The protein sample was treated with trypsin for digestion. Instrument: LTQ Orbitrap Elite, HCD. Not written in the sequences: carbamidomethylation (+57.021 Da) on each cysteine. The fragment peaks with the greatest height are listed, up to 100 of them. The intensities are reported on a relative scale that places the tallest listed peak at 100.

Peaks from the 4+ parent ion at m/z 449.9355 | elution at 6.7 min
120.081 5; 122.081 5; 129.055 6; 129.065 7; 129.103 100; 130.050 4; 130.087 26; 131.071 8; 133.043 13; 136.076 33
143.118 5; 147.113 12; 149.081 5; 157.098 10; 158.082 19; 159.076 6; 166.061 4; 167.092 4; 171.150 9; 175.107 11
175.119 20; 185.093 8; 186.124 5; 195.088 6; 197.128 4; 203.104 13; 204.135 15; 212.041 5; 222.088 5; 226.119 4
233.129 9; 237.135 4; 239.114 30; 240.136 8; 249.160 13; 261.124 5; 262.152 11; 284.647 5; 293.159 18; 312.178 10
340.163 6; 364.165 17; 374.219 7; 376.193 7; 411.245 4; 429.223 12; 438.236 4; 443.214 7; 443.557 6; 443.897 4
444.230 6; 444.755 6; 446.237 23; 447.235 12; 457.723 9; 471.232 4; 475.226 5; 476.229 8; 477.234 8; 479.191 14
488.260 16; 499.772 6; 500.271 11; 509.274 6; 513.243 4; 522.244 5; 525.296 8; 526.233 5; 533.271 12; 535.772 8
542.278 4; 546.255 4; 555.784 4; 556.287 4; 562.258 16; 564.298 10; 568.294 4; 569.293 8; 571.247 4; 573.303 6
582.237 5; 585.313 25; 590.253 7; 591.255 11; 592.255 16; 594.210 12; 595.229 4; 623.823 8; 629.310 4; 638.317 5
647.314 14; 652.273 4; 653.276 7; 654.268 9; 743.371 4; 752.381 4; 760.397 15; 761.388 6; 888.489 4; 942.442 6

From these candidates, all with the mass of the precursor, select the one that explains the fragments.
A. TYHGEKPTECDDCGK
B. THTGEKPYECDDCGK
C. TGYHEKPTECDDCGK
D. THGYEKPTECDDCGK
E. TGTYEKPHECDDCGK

The answer is B, THTGEKPYECDDCGK.

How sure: confident, 99%
Fragment matches:
  129.103 y1-H2O
  130.087 y1-NH3
  133.043 immonium C(cam)
  136.076 immonium Y
  147.113 y1
  186.124 y2-H2O
  204.135 y2
  239.114 b2
  340.163 b3
  364.165 y3
  376.193 b7²⁺
  457.723 b8²⁺
  479.191 y4
  513.243 b9-H2O²⁺
  522.244 b9²⁺
  526.233 b5